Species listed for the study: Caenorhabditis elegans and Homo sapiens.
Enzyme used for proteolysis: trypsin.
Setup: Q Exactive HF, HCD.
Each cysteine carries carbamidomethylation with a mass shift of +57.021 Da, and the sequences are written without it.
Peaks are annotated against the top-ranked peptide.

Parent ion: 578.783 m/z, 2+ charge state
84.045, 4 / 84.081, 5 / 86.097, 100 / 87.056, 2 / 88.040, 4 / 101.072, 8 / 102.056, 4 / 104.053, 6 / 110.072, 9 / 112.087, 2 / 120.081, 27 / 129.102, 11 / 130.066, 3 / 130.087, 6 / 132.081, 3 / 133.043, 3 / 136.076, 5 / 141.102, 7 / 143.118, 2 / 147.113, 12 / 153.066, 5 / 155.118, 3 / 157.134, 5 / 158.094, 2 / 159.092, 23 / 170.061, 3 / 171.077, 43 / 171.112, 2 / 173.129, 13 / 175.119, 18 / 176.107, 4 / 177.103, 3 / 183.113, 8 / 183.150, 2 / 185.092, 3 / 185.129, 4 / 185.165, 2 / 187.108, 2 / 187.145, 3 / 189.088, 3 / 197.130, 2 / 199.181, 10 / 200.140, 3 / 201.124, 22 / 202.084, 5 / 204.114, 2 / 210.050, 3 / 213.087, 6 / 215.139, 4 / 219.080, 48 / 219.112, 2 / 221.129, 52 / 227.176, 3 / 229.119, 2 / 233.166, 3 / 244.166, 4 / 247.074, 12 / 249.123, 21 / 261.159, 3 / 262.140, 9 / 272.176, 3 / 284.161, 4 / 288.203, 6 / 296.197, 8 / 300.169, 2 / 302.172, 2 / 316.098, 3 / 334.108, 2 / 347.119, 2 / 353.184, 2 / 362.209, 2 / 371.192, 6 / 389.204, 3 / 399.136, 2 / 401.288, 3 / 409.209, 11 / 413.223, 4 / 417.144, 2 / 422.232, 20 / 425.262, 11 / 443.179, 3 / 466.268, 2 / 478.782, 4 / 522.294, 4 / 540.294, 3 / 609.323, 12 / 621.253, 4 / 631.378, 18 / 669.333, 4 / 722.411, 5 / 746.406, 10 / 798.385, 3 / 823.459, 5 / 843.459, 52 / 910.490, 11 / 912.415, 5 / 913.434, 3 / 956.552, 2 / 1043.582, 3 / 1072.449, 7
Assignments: [(147.113, "y1 +K"), (262.140, "y2 +D"), (409.209, "y3 +F"), (522.294, "y4 +L"), (609.323, "y5 +S"), (722.411, "y6 +I"), (823.459, "y7 +T"), (910.490, "y8 +S"), (247.074, "b2 +DM"), (334.108, "b3 +S"), (129.102, "y1-H2O"), (130.087, "y1-NH3"), (316.098, "b3-H2O"), (417.144, "b4-H2O"), (88.040, "a1"), (219.080, "a2"), (284.161, "int STI-H2O"), (302.172, "int STI"), (389.204, "int STIS"), (84.081, "immonium K-NH3"), (86.097, "immonium L/I"), (104.053, "immonium M"), (120.081, "immonium F")]
First choice: DMSTISLFDK
How sure: confident
Molecular formula: C50H81N11O18S; Theoretical neutral mass: 1155.5482 Da; Bond coverage: 8 of 9; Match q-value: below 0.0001; Measured neutral mass: 1155.551 Da
Likely co-fragmented peptide: TFLIWCNEEDHLR, charge 3, m/z 578.28; its peaks: y1 175.119, b2 249.123, y2 288.203, b3 362.209, y3 425.262, y5 669.333, y7 912.415, y8 1072.449